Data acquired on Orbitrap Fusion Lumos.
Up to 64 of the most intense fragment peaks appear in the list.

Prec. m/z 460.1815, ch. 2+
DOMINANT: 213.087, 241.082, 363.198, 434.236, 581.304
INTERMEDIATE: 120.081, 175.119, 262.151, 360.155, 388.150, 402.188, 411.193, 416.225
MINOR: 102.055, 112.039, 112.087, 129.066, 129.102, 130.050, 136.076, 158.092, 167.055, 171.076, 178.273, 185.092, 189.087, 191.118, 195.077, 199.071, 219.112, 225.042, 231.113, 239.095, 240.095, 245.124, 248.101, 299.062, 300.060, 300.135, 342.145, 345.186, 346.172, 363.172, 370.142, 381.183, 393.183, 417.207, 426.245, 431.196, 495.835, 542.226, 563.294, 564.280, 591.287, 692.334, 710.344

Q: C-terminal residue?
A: R, that is, arginine.

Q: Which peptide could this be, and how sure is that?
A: (ac)-S(ph)EFATSR 0.99

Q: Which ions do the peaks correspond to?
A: 175.119: y1; 262.151: y2; 363.198: y3; 434.236: y4; 581.304: y5; 710.344: y6; 158.092: y1-NH3; 245.124: y2-NH3; 345.186: y3-H2O; 346.172: y3-NH3; 416.225: y4-H2O; 417.207: y4-NH3; 563.294: y5-H2O; 564.280: y5-NH3; 692.334: y6-H2O; 241.082: b2-H3PO4; 388.150: b3-H3PO4; 411.193: parent-H3PO4²⁺; 171.076: internal TS-H2O; 189.087: internal TS; 191.118: internal FA-CO; 219.112: internal FA; 102.055: imm(E); 112.087: imm(R-NH3); 120.081: imm(F)

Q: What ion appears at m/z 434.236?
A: The ion at m/z 434.236 is y4, corresponding to the last 4 residues (ATSR), charge 1+.

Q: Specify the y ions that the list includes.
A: y1, y2, y3, y4, y5 and y6.

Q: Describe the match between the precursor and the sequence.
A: Calculated m/z 460.1815 implies an error of 0.0 ppm.